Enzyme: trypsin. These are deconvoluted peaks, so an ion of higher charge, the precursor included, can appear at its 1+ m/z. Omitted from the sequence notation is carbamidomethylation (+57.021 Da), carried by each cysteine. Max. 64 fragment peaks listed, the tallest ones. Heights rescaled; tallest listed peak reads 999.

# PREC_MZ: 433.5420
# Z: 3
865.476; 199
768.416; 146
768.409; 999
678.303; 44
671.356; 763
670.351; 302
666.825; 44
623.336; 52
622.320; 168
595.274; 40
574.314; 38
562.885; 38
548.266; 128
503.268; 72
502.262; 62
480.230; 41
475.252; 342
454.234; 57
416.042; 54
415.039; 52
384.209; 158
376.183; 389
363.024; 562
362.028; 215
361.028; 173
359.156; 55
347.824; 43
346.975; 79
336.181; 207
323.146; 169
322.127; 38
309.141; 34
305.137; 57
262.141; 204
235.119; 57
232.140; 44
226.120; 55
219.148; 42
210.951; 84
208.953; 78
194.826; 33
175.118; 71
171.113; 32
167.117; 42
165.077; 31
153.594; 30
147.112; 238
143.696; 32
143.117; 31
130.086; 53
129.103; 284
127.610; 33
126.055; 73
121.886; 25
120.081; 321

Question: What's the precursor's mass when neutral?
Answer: Subtract 1.00728 from the m/z and multiply the result by 3: 1297.604 Da.

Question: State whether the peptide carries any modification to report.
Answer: No, there is none to report.

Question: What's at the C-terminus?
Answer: Lysine, K.

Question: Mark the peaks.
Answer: 120.08 is imm F, 129.10 is y1-H2O+, 130.09 is y1-NH3+, 147.11 is y1+, 262.14 is y2+, 305.14 is b3-H2O+, 323.15 is b3+, 359.16 is y3-NH3+, 376.18 is y3+, 475.25 is y4+, 480.23 is y8-NH3++, 548.27 is b5+, 622.32 is y5+

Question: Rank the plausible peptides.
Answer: GQHPQEFVNDK
Conf.: secure, 99%
Also possible: none found

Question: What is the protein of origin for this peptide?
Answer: ATP-citrate synthase (LOC113505697, A0A7E5WTZ2, Trichoplusia ni), residues 942 to 952.